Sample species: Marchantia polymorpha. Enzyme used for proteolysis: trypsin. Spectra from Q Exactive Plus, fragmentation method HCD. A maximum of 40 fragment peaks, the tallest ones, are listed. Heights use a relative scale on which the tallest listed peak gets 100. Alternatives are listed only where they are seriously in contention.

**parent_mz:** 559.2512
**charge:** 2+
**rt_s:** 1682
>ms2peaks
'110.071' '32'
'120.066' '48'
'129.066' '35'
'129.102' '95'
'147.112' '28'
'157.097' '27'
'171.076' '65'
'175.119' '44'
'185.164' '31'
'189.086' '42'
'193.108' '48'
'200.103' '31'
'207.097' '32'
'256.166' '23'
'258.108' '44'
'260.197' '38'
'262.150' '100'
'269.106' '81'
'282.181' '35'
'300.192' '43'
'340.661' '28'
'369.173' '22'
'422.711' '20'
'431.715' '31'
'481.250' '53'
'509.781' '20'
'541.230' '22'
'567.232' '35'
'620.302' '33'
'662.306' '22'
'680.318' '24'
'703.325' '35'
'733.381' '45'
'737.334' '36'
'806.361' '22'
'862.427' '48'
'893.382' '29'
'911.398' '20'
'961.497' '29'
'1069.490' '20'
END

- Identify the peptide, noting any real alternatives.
  HMPNSLGSSST
Reliability: 0.99

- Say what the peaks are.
  269.106,b2+
120.066,y1+
189.086,y2-H2O+
737.334,b7+
567.232,b5+
207.097,y2+
110.071,imm H
893.382,b9-H2O+
340.661,b6++
680.318,b6+
369.173,b7++
806.361,b8-H2O+
662.306,b6-H2O+
911.398,b9+
Probable co-eluting peptide: GVVELDKDSR/2 at m/z 559.30, with b2+ 157.097, y1+ 175.119, b3+ 256.166, y2+ 262.150, y5+ 620.302, y6+ 733.381, y7+ 862.427, y8+ 961.497